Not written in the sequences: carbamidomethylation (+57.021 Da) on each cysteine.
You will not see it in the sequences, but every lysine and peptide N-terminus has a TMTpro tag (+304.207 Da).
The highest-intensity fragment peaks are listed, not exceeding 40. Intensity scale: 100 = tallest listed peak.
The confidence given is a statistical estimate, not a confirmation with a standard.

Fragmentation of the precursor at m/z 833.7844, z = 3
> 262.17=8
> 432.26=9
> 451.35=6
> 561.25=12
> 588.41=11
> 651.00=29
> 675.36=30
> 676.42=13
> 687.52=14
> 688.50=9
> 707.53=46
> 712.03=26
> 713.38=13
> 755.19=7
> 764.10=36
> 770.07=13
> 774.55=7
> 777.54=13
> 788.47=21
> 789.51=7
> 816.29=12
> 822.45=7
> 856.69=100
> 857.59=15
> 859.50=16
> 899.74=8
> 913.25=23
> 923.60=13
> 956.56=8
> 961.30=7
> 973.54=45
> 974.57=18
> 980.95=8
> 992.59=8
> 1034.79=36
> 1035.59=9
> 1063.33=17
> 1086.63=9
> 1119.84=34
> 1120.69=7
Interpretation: LGIVGDNPDDLLNALNEGISR [99%]
Mods: only the fixed ones; Molecular formula: C101[13C]7H180N28[15N]2O37; Monoisotopic mass: 2498.3301 Da; Precursor error: +0.5 ppm; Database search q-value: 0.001; Species: Homo sapiens; Measured neutral mass: 2498.331 Da; Termini: one end was not made by the enzyme; Order taken from the database: L1-I3, G5-D10, L12-A14, S20-R21
Interpreted peaks: 262.17 is y2 | 432.26 is y4 | 561.25 is y5 | 588.41 is b3 | 651.00 is b10^2 | 675.36 is y6 | 676.42 is y6+i | 687.52 is b4 | 707.53 is b11^2 | 764.10 is y14^2 or b12^2 | 788.47 is y7 | 789.51 is y7+i | 856.69 is b14^2 | 859.50 is y8 or b6 | 913.25 is b15^2 | 961.30 is b16-18^2 | 973.54 is y9 or b7 | 1034.79 is b17^2 | 1063.33 is b18^2 | 1086.63 is y10 | 1119.84 is b19^2

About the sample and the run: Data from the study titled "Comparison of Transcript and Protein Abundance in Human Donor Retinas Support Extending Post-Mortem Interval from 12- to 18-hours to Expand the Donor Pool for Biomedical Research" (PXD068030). Organism(s): Homo sapiens. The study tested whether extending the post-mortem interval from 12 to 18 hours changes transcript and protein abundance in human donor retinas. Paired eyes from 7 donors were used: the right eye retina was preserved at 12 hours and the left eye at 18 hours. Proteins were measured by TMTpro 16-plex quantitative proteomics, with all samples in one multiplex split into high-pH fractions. The sample: material: retina (macular punch inferior to fovea); mixed in multiplex: post-mortem interval 12 h and 18 h, 7 donors; fraction: high pH fraction 27% acetonitrile. The enzyme used for digestion was trypsin. Which instrument and fragmentation? Orbitrap Eclipse and CID. Fragment tolerance: 0.5 m/z.